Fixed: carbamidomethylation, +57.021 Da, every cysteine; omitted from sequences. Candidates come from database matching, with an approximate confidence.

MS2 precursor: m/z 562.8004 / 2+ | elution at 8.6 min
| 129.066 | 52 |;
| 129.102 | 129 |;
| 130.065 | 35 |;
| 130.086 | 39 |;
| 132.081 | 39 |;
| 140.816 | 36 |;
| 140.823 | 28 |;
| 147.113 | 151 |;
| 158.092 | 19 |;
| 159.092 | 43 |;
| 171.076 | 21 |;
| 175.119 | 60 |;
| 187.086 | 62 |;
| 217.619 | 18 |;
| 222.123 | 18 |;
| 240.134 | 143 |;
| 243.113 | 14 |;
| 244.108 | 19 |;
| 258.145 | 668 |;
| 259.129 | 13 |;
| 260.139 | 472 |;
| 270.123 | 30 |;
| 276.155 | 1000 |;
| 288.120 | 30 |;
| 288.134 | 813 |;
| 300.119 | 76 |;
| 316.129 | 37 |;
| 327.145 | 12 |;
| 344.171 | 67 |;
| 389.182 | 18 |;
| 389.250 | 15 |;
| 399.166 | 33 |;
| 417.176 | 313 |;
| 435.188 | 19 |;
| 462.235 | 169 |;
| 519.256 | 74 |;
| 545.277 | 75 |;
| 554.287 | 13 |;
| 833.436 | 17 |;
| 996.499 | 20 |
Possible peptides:
  KYESDIK[+114.0429]K 90%
Molecular formula: C49H81N13O17; Calculated mass: 1123.5873 Da; Precursor error: -1.0 ppm; Matched intensity: 8%; Bond coverage: 4 of 7; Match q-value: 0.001; Protein: Acyl-CoA synthetase (A0A0F7SYE8); Protein positions: 682-689; Taxon: Phaffia rhodozyma; Measured neutral mass: 1123.586 Da
Peak assignments: 147.113 = y1, 389.250 = y2, 833.436 = y6, 996.499 = y7, 129.102 = y1-H2O, 130.086 = y1-NH3, 554.287 = prec-NH3++

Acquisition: Species of origin: Phaffia rhodozyma. The study asks how the E3 ubiquitin ligase PTR1 regulates carotenoid, sterol and lipid metabolism in the astaxanthin-producing yeast Xanthophyllomyces dendrorhous. Ubiquitinated peptides from wild-type strain CBS 6938 cells were compared with those from a PTR1-disrupted mutant. Experimental condition: strain: CBS 6938; genotype: wild type; material: cells; time: 12 h culture; extract: K-ε-GG ubiquitin remnant peptide enrichment. Digestion was done with trypsin. Acquisition: HCD on Q Exactive HF-X.